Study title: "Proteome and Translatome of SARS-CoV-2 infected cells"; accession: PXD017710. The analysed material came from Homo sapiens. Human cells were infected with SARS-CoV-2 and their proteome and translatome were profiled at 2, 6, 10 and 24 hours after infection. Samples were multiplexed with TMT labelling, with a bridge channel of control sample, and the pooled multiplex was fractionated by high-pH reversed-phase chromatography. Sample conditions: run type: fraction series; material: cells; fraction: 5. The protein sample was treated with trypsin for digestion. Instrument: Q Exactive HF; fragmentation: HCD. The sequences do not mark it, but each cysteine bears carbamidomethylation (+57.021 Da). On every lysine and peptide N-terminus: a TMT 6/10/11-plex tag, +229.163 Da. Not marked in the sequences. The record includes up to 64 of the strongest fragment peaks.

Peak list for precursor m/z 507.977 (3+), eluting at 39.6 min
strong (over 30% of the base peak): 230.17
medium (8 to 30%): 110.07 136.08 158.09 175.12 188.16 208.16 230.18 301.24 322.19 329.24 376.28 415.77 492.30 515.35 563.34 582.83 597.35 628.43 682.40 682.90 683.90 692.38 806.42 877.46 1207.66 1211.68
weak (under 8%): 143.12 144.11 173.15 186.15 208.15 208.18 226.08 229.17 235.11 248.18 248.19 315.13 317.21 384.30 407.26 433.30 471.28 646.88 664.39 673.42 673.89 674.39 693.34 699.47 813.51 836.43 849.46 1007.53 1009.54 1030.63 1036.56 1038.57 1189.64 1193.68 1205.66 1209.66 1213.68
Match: VYAENAIRK [0.99]
Elemental formula: C63[13C]8H118N16[15N]2O18; Monoisotopic mass: 1520.9081 Da; Matched intensity: 54%; Cleavages seen: 7 of 8; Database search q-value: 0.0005; From protein: Charged multivesicular body protein 1a (CHMP1A, Q9HD42); Position in protein: 47-55; Organism: Homo sapiens; Residues the ladder does not order: I7-R8
What each peak is:
ion	m/z
y1 +K	376.28
y5^2	415.77
y7 +AE	1030.63
y8 +Y	1193.68
y8^2	597.35
b1 +V	329.24
b2 +Y	492.30
b3 +A	563.34
b4 +E	692.38
b5 +N	806.42
b6 +A	877.46
y2-17	515.35
y3-17	628.43
y4-17	699.47
y5-17	813.51
y5-17^2	407.26
a1	301.24
a4	664.39
a6	849.46
int AEN	315.13
Y immonium	136.08
intact tag	230.17